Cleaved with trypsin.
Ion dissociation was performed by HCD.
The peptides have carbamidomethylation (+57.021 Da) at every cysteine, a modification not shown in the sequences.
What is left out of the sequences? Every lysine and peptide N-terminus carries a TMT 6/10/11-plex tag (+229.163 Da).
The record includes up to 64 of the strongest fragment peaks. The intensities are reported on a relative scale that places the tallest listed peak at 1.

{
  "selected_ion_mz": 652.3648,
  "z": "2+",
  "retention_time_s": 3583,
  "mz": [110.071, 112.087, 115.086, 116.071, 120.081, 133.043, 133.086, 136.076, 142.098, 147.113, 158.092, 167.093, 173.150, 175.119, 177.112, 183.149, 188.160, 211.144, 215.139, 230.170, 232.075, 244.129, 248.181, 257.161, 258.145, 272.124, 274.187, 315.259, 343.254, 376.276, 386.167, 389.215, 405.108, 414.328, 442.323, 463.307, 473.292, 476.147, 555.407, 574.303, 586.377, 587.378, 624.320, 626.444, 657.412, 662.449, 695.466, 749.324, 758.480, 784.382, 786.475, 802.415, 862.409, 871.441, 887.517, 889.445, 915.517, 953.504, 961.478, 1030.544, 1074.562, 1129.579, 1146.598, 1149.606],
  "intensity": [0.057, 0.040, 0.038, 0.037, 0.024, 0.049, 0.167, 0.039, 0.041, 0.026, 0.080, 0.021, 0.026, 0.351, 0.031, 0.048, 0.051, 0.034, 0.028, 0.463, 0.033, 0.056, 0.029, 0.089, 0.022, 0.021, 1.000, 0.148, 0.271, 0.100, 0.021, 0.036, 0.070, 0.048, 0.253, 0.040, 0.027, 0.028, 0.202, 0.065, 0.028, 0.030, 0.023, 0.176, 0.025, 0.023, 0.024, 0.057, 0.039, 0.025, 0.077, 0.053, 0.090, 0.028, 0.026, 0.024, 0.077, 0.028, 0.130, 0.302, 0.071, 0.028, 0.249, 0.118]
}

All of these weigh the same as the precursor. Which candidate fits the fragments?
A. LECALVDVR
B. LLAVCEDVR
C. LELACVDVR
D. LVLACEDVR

Option: D; peptide: LVLACEDVR. b and y ions matched in the spectrum: 7 for A, 9 for B, 7 for C and 13 for D.

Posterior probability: 99%
Peaks accounted for:
274.187 y2
230.170 whole tag
175.119 y1
1030.544 b7
343.254 b1
442.323 b2
555.407 b3
626.444 b4
315.259 a1
961.478 y8
862.409 y7
257.161 y2-NH3
158.092 y1-NH3
915.517 b6
786.475 b5
405.108 int. CED
749.324 y6
133.043 Imm-C(cam)
414.328 a2
112.087 Imm-R-NH3
758.480 a5
389.215 y3
232.075 int. AC
476.147 int. ACED
887.517 a6